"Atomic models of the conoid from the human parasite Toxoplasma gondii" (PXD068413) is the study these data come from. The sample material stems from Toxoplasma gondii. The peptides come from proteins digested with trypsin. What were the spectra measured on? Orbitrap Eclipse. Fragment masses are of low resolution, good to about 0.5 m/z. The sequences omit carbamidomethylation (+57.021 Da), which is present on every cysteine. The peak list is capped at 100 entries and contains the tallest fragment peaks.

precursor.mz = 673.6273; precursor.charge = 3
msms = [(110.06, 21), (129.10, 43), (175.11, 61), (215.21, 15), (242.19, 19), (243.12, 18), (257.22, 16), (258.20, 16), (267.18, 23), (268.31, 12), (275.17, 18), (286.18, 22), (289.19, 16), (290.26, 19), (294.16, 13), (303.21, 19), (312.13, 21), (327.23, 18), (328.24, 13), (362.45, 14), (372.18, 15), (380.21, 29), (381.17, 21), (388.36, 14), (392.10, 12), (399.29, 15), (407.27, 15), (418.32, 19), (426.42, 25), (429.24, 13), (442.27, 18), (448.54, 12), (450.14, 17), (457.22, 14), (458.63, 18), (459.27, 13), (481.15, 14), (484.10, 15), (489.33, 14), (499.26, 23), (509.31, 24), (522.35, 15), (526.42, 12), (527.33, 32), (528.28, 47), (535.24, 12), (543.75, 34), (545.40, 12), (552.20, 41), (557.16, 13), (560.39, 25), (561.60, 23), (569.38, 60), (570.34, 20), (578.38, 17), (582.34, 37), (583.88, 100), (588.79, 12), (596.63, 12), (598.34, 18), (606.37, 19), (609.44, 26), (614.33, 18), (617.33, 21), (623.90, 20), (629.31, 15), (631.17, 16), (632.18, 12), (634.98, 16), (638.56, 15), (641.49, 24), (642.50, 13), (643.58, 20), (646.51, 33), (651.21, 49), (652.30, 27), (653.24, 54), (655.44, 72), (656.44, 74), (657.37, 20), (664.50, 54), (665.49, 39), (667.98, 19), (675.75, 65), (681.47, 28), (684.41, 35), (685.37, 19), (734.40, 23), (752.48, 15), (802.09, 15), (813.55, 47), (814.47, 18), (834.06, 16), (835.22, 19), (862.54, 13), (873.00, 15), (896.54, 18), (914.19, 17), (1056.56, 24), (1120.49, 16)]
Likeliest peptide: KCHGVVAM[Oxidation]CM[Oxidation]EDGSIHR
Assignment confidence: secure, 99%
Chemical formula: C79H131N27O27S4 | Matched intensity: 20% | Bond coverage: 11 of 16 | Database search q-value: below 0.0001 | Protein: Succinate dehydrogenase [ubiquinone] flavoprotein subunit, mitochondrial (TGME49_215590, A0A125YI83) | Protein's organism: Toxoplasma gondii | Precursor neutral mass: 2017.860 Da | Order not shown by the fragments: K1-C2, H3-G4, C9-M10, G13-I15
Ion assignments:
110.06: Imm-H
175.11: y1+
242.19: b4++
289.19: b2+
312.13: y2+
407.27: y3-H2O+ or y7++
569.38: y5+
570.34: y5+ isotope
582.34: b5+
681.47: b6+
684.41: y6+
685.37: y6+ isotope
734.40: b7-H2O+
752.48: b7+
813.55: y7+
814.47: y7+ isotope
1120.49: y9+